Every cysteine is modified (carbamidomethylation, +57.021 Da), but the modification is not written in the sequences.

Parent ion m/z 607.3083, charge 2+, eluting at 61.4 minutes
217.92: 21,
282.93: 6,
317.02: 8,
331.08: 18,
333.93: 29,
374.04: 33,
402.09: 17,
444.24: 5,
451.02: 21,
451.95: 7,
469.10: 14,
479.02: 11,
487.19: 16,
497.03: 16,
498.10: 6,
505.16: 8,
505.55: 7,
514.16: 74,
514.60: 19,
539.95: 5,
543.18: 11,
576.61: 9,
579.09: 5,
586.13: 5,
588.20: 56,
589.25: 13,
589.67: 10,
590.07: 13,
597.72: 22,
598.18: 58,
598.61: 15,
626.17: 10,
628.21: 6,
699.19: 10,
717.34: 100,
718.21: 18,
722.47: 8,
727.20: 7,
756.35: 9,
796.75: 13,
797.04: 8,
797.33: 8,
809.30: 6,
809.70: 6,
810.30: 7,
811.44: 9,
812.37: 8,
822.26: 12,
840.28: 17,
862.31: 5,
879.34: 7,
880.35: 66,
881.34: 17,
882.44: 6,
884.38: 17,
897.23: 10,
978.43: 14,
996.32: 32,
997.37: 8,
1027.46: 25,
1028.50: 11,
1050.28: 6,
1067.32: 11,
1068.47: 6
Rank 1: ADFYETLGVAK
Estimated probability: 0.99
Modifications: none | Elemental formula: C56H84N12O18 | Monoisotopic mass: 1212.6027 Da | Bond coverage: 9 of 10 | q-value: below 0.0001
Identified fragments: 217.92: y2; 317.02: y3; 333.93: b3; 374.04: y4; 469.10: a4; 479.02: b4-H2O; 487.19: y5; 497.03: b4; 498.10: b4 iso1; 514.16: y9^2+; 588.20: y6; 589.25: y6 iso1; 598.18: parent-H2O^2+; 626.17: b5; 699.19: a6 or y7-H2O; 717.34: y7; 718.21: y7 iso1; 727.20: b6; 822.26: b7-H2O; 840.28: b7; 862.31: y8-H2O; 879.34: b8-H2O; 880.35: y8; 881.34: y8 iso1; 897.23: b8; 996.32: b9; 997.37: b9 iso1; 1027.46: y9; 1028.50: y9 iso1; 1067.32: b10; 1068.47: b10 iso1

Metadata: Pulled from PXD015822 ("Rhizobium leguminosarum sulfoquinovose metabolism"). The material is from Rhizobium cf. leguminosarum. Sample conditions: material: whole cell lysate; treatment: sulfoquinovose. Peptides were produced with trypsin as the protease. Note that the data were acquired on LTQ Orbitrap Elite with CID fragmentation. Fragment m/z values are accurate only to about 0.5.